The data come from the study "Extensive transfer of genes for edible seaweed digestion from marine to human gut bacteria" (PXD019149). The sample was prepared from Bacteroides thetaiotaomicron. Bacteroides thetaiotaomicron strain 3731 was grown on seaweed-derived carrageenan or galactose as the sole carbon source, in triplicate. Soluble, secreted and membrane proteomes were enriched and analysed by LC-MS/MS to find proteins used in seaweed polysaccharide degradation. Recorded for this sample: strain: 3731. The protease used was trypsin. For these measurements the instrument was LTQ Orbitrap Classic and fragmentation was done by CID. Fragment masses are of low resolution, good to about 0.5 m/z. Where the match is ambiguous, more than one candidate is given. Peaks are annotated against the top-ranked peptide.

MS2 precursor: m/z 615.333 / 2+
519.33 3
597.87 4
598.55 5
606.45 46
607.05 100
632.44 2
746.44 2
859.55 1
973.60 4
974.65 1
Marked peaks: y4 (519.33), b5 (598.55), precursor-H2O^2+ (606.45), y5 (632.44), y6 (746.44), y7 (859.55), y8 (973.60), y8 iso1 (974.65)
ID: QKNLNLSQER
Match confidence: confident
Calculated monoisotopic mass: 1228.6524 Da; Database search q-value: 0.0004; Neutral mass: 1228.651 Da